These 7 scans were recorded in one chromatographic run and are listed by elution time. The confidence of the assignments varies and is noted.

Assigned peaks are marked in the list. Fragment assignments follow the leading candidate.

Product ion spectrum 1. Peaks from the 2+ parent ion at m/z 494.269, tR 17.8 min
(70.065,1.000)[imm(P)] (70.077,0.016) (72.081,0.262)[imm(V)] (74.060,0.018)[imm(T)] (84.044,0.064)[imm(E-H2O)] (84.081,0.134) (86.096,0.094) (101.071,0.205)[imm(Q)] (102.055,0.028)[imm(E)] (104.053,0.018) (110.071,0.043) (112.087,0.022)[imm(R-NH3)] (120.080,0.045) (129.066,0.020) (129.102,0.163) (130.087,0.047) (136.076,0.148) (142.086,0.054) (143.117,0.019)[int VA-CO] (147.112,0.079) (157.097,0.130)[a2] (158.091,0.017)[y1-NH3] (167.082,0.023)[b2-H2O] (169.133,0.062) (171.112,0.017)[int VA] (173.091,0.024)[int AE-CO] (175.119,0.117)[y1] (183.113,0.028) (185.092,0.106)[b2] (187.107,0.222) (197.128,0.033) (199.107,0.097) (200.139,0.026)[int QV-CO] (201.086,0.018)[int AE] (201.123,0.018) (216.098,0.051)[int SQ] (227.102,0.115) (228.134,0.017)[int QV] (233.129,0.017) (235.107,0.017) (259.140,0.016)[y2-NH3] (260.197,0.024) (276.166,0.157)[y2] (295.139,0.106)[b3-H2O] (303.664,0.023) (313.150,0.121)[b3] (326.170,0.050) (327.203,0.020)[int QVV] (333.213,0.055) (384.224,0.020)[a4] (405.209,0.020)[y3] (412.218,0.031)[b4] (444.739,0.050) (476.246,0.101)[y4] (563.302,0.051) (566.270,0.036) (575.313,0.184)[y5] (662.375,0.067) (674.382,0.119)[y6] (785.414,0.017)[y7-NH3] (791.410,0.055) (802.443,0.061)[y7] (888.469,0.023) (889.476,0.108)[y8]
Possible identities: {"PSQVVAETR isolated at M+1": "90%"}
Bond coverage: 8 of 8; Order not shown by the fragments: none

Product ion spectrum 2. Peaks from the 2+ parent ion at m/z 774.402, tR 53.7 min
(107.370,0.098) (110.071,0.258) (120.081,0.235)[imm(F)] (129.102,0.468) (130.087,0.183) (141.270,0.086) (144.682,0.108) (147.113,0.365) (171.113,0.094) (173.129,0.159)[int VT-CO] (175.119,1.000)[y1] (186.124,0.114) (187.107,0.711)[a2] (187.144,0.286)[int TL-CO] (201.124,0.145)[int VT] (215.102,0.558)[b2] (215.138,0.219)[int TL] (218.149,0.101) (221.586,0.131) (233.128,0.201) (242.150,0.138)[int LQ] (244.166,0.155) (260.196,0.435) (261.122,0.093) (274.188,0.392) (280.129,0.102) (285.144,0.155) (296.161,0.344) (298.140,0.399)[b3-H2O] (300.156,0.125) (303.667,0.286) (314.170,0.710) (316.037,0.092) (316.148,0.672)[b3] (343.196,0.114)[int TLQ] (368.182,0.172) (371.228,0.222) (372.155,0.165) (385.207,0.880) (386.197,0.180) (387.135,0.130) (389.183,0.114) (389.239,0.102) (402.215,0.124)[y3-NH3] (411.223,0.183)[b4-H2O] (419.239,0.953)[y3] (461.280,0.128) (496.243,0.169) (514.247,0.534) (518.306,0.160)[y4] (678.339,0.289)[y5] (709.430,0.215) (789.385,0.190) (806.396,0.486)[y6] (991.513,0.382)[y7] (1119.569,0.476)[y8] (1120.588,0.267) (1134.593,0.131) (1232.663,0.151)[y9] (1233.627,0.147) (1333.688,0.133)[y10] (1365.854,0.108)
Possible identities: {"DVTLQK[Carbamidomethyl]QC[Carbamidomethyl]VPFR": "75%"}

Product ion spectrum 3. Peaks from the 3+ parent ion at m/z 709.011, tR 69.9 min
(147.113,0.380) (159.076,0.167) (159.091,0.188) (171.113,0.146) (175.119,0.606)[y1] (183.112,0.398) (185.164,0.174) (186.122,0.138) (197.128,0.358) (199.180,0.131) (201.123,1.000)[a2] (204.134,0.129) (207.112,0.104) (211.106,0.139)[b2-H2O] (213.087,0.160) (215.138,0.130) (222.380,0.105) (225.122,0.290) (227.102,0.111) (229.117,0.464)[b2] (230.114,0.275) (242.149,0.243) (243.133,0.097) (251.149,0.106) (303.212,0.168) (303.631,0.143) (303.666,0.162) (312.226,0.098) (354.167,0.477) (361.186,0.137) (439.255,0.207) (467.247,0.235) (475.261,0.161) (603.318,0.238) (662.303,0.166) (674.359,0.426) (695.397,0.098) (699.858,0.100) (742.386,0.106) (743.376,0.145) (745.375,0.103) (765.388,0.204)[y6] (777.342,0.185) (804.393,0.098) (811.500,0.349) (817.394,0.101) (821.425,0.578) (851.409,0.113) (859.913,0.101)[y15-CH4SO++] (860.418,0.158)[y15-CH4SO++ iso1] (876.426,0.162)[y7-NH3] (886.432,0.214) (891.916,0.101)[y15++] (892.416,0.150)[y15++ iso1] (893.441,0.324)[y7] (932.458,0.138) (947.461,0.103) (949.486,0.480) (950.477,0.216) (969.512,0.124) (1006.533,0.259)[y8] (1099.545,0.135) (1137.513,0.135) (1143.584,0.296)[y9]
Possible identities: {"EVLGSGM[Oxidation]QYHLQSNEFLR isolated at M+1": "90%"}
Bond coverage: 7 of 17; Taxon: Homo sapiens; Order not shown by the fragments: E1-V2, G4-Y9, S13-L17

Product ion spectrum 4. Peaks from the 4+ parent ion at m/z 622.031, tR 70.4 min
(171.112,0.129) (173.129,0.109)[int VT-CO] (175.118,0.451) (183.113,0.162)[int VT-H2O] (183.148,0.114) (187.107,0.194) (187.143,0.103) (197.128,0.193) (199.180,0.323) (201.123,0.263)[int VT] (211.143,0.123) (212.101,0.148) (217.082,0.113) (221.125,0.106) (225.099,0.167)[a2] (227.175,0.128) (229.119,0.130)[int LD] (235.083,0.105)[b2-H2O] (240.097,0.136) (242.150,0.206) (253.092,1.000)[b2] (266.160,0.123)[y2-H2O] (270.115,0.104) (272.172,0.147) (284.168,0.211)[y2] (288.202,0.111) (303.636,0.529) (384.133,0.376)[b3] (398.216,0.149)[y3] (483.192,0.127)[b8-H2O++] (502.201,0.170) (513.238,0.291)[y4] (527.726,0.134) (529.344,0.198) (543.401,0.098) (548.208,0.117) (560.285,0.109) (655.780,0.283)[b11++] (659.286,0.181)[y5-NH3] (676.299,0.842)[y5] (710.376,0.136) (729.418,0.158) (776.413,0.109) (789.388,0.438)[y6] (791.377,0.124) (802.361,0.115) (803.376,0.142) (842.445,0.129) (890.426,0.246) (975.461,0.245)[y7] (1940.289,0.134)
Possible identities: {"DHMVTM[Oxidation]HDVLDAQWLYDNHK isolated at M+1": "90%"}
Bond coverage: 9 of 19; Taxon: Homo sapiens; Order not shown by the fragments: D1-H2, V4-D11, A12-Q13, H19-K20

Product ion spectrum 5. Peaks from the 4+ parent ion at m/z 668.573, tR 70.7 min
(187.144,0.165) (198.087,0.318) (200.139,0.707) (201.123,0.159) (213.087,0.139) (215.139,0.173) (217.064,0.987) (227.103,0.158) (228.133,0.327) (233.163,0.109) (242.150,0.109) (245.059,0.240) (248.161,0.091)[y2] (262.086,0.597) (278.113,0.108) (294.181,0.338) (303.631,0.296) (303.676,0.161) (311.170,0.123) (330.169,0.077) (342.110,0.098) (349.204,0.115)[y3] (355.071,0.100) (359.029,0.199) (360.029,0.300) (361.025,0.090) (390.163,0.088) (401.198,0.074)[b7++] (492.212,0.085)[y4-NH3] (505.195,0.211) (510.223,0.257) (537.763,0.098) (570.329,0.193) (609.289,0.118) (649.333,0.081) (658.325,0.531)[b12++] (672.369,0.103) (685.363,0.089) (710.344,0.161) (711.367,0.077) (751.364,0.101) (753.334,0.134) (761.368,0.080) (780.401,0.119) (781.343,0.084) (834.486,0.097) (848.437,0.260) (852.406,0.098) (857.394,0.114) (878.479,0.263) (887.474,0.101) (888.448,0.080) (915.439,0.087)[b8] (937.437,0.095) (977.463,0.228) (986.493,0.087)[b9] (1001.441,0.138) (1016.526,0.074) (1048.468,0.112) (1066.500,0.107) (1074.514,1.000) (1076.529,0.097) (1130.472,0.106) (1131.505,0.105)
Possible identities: {"ALNEHHVNATLDLIEGSM[Oxidation]TVC[Carbamidomethyl]TTK isolated at M+1": "40%"}

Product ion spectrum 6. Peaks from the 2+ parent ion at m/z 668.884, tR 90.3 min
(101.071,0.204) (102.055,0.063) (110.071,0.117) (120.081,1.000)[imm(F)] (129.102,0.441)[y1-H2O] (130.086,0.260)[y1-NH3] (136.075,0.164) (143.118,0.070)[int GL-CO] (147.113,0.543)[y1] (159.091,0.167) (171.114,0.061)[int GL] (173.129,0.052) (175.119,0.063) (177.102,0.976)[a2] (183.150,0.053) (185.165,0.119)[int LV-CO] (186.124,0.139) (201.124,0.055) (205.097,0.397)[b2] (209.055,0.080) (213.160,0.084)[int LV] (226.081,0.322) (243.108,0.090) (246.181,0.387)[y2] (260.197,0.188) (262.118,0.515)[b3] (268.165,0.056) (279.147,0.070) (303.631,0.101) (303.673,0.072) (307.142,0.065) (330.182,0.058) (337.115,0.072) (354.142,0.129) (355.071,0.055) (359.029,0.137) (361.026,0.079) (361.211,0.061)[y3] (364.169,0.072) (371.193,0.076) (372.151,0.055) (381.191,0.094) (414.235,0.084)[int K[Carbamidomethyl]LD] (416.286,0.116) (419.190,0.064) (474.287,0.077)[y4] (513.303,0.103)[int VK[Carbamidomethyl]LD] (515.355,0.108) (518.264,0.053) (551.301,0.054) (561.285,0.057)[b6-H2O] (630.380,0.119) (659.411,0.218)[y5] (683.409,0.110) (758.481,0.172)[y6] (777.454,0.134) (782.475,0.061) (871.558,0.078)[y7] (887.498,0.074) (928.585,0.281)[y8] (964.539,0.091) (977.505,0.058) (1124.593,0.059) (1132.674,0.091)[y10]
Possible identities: {"GFGFGLVK[Carbamidomethyl]LDVK": "90%"}
Bond coverage: 10 of 11; Taxon: Homo sapiens; Order not shown by the fragments: G1-F2

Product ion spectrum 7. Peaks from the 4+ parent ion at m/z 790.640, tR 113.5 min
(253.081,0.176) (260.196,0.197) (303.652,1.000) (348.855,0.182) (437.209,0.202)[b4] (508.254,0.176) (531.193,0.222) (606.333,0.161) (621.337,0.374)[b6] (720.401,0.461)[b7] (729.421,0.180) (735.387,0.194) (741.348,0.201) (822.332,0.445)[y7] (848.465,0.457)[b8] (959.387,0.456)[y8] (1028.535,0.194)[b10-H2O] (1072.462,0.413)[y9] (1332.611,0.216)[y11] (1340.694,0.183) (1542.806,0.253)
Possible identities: {"IEGHLAVQPTFTEGSLFFLLHGEEC[Carbamidomethyl]AQ[Deamidated]K": "80%"}

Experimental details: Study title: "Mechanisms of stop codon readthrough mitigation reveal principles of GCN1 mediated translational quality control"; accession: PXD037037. The study's record names Caenorhabditis elegans and Homo sapiens. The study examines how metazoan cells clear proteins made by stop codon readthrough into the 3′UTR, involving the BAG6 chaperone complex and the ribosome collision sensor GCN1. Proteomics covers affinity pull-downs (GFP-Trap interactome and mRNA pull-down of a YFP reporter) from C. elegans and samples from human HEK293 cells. The sample was digested using trypsin. Fragmentation: HCD; instrument: Q Exactive HF.